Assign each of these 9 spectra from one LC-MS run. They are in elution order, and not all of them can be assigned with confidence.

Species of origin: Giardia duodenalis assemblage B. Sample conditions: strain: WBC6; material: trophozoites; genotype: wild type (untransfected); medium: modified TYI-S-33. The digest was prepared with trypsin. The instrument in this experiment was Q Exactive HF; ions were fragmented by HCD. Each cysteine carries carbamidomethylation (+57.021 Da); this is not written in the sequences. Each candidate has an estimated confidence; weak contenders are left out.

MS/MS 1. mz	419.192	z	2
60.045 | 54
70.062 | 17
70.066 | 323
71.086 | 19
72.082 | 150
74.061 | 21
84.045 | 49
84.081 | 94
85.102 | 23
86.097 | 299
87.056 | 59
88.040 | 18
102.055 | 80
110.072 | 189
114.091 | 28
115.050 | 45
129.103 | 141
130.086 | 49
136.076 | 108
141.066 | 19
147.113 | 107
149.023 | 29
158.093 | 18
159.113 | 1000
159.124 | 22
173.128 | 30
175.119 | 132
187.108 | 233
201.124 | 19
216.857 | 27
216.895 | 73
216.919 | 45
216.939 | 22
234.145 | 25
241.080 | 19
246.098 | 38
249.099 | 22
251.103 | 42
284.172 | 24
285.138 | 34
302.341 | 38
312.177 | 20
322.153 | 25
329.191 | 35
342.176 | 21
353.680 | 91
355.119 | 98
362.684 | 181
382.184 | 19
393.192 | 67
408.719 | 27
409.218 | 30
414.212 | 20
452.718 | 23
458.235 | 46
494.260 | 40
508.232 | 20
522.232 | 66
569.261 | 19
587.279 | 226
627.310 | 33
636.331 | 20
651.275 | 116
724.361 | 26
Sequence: SVEEAM[Oxidation]R (prob. 99%)
Fragment annotation: 60.045 -> a1; 72.082 -> imm. V; 84.045 -> imm. E-H2O; 102.055 -> imm. E; 158.093 -> y1-NH3; 159.113 -> a2; 175.119 -> y1; 187.108 -> b2; 322.153 -> y2; 329.191 -> y3-CH4SO; 393.192 -> y3; 458.235 -> y4-CH4SO; 522.232 -> y4; 587.279 -> y5-CH4SO; 651.275 -> y5

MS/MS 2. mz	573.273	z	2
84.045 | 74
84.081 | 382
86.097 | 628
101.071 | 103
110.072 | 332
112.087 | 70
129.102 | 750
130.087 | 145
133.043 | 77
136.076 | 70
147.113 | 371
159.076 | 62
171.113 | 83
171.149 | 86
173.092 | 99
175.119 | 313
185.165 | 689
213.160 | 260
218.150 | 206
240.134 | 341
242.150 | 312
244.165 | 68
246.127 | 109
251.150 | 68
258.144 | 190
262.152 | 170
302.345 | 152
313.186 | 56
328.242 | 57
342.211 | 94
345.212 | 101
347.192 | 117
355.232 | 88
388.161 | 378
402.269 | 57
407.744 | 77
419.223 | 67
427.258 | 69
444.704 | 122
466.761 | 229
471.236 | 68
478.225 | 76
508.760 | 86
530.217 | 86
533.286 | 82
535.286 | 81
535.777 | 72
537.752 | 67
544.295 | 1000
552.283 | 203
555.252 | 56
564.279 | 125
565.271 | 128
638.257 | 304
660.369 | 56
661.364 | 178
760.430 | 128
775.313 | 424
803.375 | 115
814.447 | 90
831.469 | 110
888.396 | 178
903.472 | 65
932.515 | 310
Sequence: ASVLHCSESR (prob. 99%)
Fragment annotation: 84.045 -> imm. E-H2O; 86.097 -> imm. L/I; 110.072 -> imm. H; 112.087 -> imm. R-NH3; 133.043 -> imm. C(cam); 159.076 -> b2; 175.119 -> y1; 240.134 -> b3-H2O; 258.144 -> b3; 262.152 -> y2; 388.161 -> y6^2; 444.704 -> y7^2; 478.225 -> y4; 537.752 -> y9^2; 638.257 -> y5; 775.313 -> y6; 888.396 -> y7

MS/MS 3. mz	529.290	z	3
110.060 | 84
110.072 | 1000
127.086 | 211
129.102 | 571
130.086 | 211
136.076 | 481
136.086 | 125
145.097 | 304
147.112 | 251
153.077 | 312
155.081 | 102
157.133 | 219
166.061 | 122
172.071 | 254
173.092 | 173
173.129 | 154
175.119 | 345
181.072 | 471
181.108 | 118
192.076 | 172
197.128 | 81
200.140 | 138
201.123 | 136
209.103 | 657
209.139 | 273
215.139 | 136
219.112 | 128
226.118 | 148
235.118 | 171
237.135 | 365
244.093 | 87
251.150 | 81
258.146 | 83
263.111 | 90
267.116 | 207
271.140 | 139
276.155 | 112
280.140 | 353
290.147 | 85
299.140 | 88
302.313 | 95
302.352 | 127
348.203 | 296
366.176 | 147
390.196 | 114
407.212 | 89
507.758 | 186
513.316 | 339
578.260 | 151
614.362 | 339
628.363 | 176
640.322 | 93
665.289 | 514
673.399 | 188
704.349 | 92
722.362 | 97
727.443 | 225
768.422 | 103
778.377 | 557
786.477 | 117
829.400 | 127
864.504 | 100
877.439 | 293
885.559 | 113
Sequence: AHTVANQHLTPLQR (prob. 90%)
Fragment annotation: 110.072 -> imm. H; 175.119 -> y1; 181.108 -> a2; 209.103 -> b2; 513.316 -> y4; 614.362 -> y5; 704.349 -> b7-H2O; 722.362 -> b7; 727.443 -> y6; 864.504 -> y7

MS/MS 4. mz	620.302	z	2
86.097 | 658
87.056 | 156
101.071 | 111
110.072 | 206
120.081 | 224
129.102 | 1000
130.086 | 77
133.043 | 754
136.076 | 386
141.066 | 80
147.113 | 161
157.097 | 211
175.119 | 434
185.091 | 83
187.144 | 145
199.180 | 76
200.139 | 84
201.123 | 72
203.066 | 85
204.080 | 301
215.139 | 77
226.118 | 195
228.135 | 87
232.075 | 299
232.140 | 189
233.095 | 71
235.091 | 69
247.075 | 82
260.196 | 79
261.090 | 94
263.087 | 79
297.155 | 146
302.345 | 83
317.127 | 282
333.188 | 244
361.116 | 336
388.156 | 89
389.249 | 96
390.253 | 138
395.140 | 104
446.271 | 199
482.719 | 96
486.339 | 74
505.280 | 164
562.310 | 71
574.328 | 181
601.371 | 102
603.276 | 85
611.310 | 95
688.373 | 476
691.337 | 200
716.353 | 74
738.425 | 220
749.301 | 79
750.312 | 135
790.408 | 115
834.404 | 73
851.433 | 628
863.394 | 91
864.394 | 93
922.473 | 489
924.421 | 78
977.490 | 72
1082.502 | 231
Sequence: GVCAYNQLTGR as its M+1 isotope (prob. 90%)
Fragment annotation: 86.097 -> imm. L/I; 87.056 -> imm. N; 101.071 -> imm. Q; 129.102 -> a2; 133.043 -> imm. C(cam); 136.076 -> imm. Y; 157.097 -> b2; 175.119 -> y1; 187.144 -> internal LT-CO; 204.080 -> internal CA-CO; 215.139 -> internal LT; 232.075 -> internal CA; 232.140 -> y2; 317.127 -> b3; 333.188 -> y3; 395.140 -> internal CAY; 446.271 -> y4; 574.328 -> y5; 688.373 -> y6; 834.404 -> y7-NH3; 851.433 -> y7; 922.473 -> y8; 1082.502 -> y9

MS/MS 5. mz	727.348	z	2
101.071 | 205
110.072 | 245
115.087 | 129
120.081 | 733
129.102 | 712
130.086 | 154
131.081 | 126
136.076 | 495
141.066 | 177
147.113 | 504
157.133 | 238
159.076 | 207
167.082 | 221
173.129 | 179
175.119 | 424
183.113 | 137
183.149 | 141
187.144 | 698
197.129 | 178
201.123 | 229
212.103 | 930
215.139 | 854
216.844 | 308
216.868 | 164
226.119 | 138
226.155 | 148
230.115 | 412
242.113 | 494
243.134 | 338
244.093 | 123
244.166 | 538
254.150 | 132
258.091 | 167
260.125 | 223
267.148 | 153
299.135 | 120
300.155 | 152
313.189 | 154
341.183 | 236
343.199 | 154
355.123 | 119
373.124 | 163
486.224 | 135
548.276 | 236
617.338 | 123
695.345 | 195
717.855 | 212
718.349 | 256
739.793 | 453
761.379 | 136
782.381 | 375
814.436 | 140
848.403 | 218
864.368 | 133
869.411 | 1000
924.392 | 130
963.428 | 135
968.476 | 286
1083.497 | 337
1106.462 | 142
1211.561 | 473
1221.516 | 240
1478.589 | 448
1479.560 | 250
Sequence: LEGADVSSFSTAGGR (prob. 99%)
Fragment annotation: 120.081 -> imm. F; 175.119 -> y1; 212.103 -> internal TAG-H2O; 215.139 -> a2; 230.115 -> internal TAG; 242.113 -> internal STA-H2O; 243.134 -> b2; 244.093 -> internal GAD; 260.125 -> internal STA; 300.155 -> b3; 486.224 -> b5; 548.276 -> y6; 695.345 -> y7; 718.349 -> precursor-H2O^2; 782.381 -> y8; 869.411 -> y9; 968.476 -> y10; 1083.497 -> y11; 1211.561 -> y13

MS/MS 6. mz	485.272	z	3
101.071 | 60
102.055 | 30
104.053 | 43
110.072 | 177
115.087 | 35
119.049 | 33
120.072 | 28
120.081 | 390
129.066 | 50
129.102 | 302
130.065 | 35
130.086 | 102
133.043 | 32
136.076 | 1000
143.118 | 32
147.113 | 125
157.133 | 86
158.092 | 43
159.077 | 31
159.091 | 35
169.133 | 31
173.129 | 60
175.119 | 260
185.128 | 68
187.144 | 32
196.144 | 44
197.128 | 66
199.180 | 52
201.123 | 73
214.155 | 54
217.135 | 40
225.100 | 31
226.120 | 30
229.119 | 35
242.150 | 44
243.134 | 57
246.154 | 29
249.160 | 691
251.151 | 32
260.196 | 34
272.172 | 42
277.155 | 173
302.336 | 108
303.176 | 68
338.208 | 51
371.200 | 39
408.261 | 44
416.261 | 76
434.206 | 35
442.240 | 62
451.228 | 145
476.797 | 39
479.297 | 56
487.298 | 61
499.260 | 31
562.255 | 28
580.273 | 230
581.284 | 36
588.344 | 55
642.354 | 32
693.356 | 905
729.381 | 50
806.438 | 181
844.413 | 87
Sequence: QILAALDSSLAHSK (prob. 65%) / QIIAALDSSLAHSK (prob. 25%)
The sequence fits with Ile and with Leu.
Fragment annotation under the best match: 101.071 -> a1; 110.072 -> imm. H; 129.102 -> y1-H2O; 130.086 -> y1-NH3; 147.113 -> y1; 214.155 -> a2; 242.150 -> b2; 338.208 -> b3-NH3; 371.200 -> y3; 408.261 -> b4-H2O; 442.240 -> y4; 479.297 -> b5-H2O; 642.354 -> y6; 729.381 -> y7; 844.413 -> y8

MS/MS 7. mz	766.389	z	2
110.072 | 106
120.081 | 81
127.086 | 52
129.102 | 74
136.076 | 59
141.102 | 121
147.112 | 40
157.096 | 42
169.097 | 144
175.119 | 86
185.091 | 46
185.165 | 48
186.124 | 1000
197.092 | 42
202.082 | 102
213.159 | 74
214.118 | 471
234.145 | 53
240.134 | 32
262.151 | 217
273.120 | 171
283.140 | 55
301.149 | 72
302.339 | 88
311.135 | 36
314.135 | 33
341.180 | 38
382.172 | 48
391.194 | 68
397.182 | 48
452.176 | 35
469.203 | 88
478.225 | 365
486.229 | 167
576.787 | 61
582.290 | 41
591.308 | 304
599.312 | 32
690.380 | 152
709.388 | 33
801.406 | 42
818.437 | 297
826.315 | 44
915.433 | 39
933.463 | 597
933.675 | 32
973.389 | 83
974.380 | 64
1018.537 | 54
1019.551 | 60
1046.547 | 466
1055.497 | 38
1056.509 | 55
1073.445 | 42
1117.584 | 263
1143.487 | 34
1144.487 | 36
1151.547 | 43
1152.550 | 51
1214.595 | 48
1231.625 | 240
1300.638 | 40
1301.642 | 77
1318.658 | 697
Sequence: NVSNALDQVISESR (prob. 99%)
Fragment annotation: 175.119 -> y1; 185.165 -> internal VI-CO; 186.124 -> a2; 197.092 -> b2-NH3; 202.082 -> internal SN; 213.159 -> internal VI; 214.118 -> b2; 262.151 -> y2; 273.120 -> internal SNA; 283.140 -> b3-H2O; 301.149 -> b3; 391.194 -> y3; 397.182 -> b4-H2O; 469.203 -> b5-NH3; 478.225 -> y4; 486.229 -> b5; 582.290 -> b6-NH3; 591.308 -> y5; 599.312 -> b6; 690.380 -> y6; 801.406 -> y7-NH3; 818.437 -> y7; 933.463 -> y8; 1046.547 -> y9; 1117.584 -> y10; 1214.595 -> y11-NH3; 1231.625 -> y11; 1300.638 -> y12-H2O; 1301.642 -> y12-NH3; 1318.658 -> y12
Probably co-isolated: SEDEHLDFVAPSEEGYAALSK/3 at m/z 765.35, with 147.112 -> y1; 234.145 -> y2; 709.388 -> y7; 826.315 -> b7; 973.389 -> b8; 1143.487 -> b10

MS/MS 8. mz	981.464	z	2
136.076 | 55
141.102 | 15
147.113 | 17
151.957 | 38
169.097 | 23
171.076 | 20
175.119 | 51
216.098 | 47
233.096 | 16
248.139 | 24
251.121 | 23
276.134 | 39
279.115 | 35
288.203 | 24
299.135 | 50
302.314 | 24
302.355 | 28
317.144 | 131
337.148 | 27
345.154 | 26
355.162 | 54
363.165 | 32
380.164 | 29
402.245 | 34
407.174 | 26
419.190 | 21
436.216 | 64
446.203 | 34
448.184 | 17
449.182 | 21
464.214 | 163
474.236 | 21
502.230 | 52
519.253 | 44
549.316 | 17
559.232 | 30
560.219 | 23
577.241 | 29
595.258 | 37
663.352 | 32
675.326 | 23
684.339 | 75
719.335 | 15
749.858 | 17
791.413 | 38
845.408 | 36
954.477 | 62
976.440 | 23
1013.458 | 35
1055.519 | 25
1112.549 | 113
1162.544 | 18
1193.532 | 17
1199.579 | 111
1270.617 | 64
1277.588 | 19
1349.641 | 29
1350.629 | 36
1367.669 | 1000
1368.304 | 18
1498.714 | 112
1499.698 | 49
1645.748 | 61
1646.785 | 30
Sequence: TSQFMPASGTYQNFNIR (prob. 99%)
Fragment annotation: 136.076 -> imm. Y; 141.102 -> internal PA-CO; 169.097 -> internal PA; 171.076 -> b2-H2O; 175.119 -> y1; 216.098 -> internal SQ; 248.139 -> internal QF-CO; 251.121 -> internal FM-CO; 276.134 -> internal QF; 279.115 -> internal FM; 288.203 -> y2; 299.135 -> b3-H2O; 317.144 -> b3; 345.154 -> internal SQF-H2O; 363.165 -> internal SQF; 402.245 -> y3; 407.174 -> internal QFM; 436.216 -> a4; 446.203 -> b4-H2O; 464.214 -> b4; 549.316 -> y4; 577.241 -> b5-H2O; 595.258 -> b5; 663.352 -> y5; 675.326 -> y12-H2O^2; 684.339 -> y12^2; 749.858 -> y13^2; 791.413 -> y6; 954.477 -> y7; 1055.519 -> y8; 1112.549 -> y9; 1199.579 -> y10; 1270.617 -> y11; 1367.669 -> y12; 1498.714 -> y13

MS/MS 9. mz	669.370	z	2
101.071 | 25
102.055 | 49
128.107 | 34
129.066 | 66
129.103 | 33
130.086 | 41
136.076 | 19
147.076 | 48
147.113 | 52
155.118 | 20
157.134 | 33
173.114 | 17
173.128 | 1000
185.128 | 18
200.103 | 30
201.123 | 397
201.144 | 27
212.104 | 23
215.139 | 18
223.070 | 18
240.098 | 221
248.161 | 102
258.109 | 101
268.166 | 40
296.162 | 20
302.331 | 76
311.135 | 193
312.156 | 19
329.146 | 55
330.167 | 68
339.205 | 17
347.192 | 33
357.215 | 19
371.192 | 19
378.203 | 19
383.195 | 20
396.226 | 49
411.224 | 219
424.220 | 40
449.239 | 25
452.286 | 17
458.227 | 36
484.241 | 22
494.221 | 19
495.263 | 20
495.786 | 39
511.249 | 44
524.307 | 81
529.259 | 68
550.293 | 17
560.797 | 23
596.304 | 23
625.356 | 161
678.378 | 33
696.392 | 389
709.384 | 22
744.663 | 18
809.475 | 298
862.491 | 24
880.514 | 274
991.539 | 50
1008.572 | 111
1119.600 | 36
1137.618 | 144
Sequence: SIEQAIATIYTK (prob. 99%)
Fragment annotation: 101.071 -> imm. Q; 102.055 -> imm. E; 129.103 -> y1-H2O; 130.086 -> y1-NH3; 136.076 -> imm. Y; 147.113 -> y1; 157.134 -> internal AI-CO; 173.128 -> a2; 185.128 -> internal AI; 200.103 -> internal QA; 201.123 -> b2; 215.139 -> internal TI; 240.098 -> internal EQ-H2O; 248.161 -> y2; 258.109 -> internal EQ; 311.135 -> internal EQA-H2O; 312.156 -> b3-H2O; 329.146 -> internal EQA; 330.167 -> b3; 357.215 -> internal AIAT; 371.192 -> internal IEQ; 378.203 -> internal TIY; 411.224 -> y3; 449.239 -> internal ATIY; 458.227 -> b4; 495.786 -> y9-H2O^2; 511.249 -> b5-H2O; 524.307 -> y4; 529.259 -> b5; 560.797 -> y10-NH3^2; 625.356 -> y5; 678.378 -> y6-H2O; 696.392 -> y6; 809.475 -> y7; 880.514 -> y8; 991.539 -> y9-NH3; 1008.572 -> y9; 1119.600 -> y10-H2O; 1137.618 -> y10